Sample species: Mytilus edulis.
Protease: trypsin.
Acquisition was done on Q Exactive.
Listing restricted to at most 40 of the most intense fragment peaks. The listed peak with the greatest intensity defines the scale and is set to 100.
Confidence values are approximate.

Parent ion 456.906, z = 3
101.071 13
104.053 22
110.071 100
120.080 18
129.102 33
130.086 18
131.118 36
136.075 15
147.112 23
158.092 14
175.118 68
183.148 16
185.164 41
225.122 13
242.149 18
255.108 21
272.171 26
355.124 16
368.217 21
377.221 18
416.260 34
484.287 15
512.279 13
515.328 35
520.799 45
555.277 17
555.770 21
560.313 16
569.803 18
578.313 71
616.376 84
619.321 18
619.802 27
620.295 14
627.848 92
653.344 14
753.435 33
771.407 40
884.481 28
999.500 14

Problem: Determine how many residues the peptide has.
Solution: Its length is 11 residues.

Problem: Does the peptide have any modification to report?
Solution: No, none.

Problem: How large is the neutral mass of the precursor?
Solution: 1367.696 Da = 3 × (m/z − 1.00728).

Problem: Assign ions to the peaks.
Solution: 101.071 [immonium Q], 104.053 [immonium M], 110.071 [immonium H], 158.092 [y_1-17], 175.118 [y_1], 225.122 [b_2-17], 242.149 [b_2], 368.217 [y_6-18^2], 377.221 [y_6^2], 416.260 [y_3], 515.328 [y_4], 555.277 [y_9-18^2], 555.770 [y_9-17^2], 616.376 [y_5], 619.802 [y_10-17^2], 753.435 [y_6], 884.481 [y_7], 999.500 [y_8]

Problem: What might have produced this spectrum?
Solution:
* LQQDMHTVLQR, 99%